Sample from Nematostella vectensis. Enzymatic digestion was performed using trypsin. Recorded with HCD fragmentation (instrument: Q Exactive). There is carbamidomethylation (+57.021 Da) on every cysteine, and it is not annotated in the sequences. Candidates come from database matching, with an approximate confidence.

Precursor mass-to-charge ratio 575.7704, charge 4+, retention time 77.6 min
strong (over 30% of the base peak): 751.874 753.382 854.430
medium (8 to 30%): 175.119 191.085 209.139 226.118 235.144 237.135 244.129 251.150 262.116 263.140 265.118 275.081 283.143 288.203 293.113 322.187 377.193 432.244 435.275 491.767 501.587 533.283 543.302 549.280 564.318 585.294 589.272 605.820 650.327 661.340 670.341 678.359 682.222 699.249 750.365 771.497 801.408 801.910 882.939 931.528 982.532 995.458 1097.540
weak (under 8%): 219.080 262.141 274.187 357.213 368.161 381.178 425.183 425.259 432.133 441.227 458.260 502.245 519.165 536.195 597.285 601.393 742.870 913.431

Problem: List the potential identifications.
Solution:
1. NCGGFYVYELDKTPACHLR (confident, 99%)

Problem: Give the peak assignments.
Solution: 175.119 y1, 288.203 y2, 425.259 y3, 585.294 y4, 753.382 y6, 377.193 y6++, 854.430 y7, 982.532 y8, 491.767 y8++, 1097.540 y9, 549.280 y9++, 605.820 y10++, 670.341 y11++, 751.874 y12++, 501.587 y12+++, 801.408 y13++, 882.939 y14++, 275.081 b2, 536.195 b5, 699.249 b6, 661.340 y11-H2O++, 742.870 y12-H2O++, 519.165 b5-NH3, 682.222 b6-NH3, 235.144 int YV-CO, 244.129 int DK, 251.150 int HL, 262.116 int GGF, 263.140 int YV, 265.118 int YE-CO, 293.113 int YE, 357.213 int LDK, 368.161 int GFY, 425.183 int GGFY, 458.260 int LDKT, 801.910 y13++ isotope